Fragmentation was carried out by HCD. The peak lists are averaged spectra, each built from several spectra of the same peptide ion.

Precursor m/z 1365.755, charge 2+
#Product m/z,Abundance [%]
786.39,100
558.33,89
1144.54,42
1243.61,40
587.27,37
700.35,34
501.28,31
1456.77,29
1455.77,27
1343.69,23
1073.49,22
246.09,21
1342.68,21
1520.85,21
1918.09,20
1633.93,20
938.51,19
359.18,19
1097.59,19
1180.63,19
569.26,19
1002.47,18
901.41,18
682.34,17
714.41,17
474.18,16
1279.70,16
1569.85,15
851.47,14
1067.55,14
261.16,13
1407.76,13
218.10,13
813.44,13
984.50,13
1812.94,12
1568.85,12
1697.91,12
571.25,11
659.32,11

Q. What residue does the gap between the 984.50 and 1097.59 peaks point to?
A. Delta = 113.09; match: leucine or isoleucine (L/I) (residue mass 113.08).

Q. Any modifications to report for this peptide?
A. Nope.

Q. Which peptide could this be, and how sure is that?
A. IDTEGALLGNIILQVLESHGVPTVNK
How sure: 99%

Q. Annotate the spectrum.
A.
| m/z | ion |
|---|---|
| 558.33 | y5+ |
| 587.27 | b6+ |
| 700.35 | b7+ |
| 1520.85 | y14+ |
| 1918.09 | y18+ |
| 1633.93 | y15+ |
| 938.51 | y9+ |
| 1097.59 | b11+ |
| 1180.63 | y11+ |
| 569.26 | b6-H2O+ |
| 682.34 | b7-H2O+ |
| 714.41 | y7+ |
| 1279.70 | y12+ |
| 851.47 | y8+ |
| 1067.55 | y10+ |
| 261.16 | y2+ |
| 1407.76 | y13+ |
| 813.44 | b8+ |
| 984.50 | b10+ |

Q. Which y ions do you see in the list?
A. y2, y5, y7, y8, y9, y10, y11, y12, y13, y14, y15 and y18.